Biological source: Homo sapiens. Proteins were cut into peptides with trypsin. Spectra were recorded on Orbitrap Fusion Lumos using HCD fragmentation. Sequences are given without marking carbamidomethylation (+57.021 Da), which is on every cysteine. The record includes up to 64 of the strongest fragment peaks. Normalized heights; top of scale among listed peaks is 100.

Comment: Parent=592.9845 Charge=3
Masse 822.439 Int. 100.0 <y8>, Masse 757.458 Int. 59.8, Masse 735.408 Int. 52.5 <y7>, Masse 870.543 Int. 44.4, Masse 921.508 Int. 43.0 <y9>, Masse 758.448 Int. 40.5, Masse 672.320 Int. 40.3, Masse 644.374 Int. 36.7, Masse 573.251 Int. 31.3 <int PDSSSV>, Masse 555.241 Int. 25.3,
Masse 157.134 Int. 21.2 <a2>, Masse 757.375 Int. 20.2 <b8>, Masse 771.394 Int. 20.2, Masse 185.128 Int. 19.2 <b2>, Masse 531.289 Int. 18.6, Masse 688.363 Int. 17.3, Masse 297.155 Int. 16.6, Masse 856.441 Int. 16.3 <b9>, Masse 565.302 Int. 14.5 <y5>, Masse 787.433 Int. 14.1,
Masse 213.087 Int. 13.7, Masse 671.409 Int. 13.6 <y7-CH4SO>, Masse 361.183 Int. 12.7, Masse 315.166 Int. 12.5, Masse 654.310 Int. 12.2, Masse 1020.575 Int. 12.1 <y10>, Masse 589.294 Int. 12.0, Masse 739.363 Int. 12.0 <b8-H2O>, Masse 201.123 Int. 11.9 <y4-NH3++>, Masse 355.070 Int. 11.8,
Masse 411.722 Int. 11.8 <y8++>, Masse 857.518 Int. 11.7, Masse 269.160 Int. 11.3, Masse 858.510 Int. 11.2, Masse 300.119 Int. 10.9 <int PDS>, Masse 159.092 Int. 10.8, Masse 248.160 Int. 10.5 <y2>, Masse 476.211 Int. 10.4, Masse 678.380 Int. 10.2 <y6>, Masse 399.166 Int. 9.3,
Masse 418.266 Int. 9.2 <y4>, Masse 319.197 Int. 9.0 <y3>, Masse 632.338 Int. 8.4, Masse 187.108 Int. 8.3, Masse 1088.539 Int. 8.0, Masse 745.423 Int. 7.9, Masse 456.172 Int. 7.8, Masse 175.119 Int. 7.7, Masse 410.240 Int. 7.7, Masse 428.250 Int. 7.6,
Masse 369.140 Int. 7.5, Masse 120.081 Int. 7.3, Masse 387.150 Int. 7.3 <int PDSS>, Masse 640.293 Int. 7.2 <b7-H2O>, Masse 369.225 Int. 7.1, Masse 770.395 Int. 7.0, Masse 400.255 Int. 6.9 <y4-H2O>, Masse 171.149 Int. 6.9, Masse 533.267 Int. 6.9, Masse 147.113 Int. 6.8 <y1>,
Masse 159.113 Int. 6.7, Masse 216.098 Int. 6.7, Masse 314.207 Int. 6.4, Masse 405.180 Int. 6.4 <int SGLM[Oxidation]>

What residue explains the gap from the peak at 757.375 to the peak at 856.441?
Peak-to-peak difference 99.066; matches valine (V), residue mass 99.068.

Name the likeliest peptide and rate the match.
LAPDSSSVVVSGLM[Oxidation]VATK (prob. 99%)

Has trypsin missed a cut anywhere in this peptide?
None were missed.